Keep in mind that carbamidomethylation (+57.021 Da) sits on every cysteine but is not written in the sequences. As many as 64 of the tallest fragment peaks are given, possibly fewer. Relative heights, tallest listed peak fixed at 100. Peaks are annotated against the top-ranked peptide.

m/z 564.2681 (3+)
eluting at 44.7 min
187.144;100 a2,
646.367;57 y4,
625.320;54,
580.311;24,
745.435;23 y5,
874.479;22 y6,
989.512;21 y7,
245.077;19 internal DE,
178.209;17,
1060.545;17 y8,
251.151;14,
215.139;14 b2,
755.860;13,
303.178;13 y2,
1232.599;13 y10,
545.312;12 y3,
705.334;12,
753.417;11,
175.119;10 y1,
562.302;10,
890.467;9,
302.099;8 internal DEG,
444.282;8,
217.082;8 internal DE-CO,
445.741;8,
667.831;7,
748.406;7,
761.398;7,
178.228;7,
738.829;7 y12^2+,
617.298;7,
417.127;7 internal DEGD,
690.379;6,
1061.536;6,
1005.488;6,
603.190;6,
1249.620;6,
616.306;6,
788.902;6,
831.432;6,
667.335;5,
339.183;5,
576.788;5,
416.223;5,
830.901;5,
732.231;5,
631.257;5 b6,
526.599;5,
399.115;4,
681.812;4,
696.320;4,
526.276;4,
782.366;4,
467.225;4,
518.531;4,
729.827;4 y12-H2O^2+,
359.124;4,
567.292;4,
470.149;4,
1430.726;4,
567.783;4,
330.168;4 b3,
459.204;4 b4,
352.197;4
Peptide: TIDEGDADEVTK[GG]QR (confident)
PTMs: a diglycine remnant of ubiquitin on K12 | Elemental formula: C67H111N21O30 | Mass error: +1.1 ppm | Taxon: Homo sapiens

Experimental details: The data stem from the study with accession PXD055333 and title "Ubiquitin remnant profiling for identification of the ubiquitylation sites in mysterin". The sample comes from Homo sapiens. The sample: strain: HEK293T; material: cells; genotype: mysterin RING finger mutant (H4014N) overexpression; extract: K-ε-GG ubiquitin remnant peptide enrichment. The proteins had been digested by trypsin. Instrument: Orbitrap Fusion Lumos, HCD.